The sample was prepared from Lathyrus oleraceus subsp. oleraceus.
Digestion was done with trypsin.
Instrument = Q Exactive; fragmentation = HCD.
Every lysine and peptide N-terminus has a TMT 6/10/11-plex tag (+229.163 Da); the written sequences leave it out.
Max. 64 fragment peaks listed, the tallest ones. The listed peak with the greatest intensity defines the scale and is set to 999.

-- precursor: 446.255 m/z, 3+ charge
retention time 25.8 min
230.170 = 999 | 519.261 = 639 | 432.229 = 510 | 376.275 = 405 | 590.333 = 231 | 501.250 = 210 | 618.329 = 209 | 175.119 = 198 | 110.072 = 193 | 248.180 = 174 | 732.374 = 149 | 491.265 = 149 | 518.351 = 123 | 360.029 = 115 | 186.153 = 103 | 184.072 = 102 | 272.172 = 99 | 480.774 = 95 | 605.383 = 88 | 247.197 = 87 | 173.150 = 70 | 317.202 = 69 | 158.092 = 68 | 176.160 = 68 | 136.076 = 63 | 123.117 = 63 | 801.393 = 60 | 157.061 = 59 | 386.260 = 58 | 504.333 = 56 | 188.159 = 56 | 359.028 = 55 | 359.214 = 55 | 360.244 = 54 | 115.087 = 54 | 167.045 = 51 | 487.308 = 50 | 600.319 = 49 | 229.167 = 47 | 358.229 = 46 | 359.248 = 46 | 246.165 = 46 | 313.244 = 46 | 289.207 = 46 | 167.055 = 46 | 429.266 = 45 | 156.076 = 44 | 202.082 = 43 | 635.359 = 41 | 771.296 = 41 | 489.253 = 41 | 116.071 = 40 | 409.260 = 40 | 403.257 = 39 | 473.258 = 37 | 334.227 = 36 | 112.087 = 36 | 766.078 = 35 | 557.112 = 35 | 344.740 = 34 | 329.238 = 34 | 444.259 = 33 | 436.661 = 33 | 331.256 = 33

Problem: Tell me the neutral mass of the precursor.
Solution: The calculation (m/z − 1.00728) × 3 returns 1335.743 Da.

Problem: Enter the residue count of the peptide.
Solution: The peptide is 9 residues long.

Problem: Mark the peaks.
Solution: 376.275: y1 +K, 518.351: y3 +AA, 605.383: y4 +S, 317.202: b1 +S, 432.229: b2 +D, 519.261: b3 +S, 618.329: b4 +V, 732.374: b5 +N, 359.248: y1-NH3, 444.259: y7-H2O++, 501.250: b3-H2O, 600.319: b4-H2O, 801.393: b6-H2O, 289.207: a1, 491.265: a3, 590.333: a4, 230.170: whole tag

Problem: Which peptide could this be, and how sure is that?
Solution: SDSVNSAAK, probability 99%

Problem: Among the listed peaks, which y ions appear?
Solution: y1, y3 and y4.

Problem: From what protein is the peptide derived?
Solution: Oxalate--CoA ligase (KIW84_012863, A0A9D5GWX9, Pisum sativum), residues 155 to 163.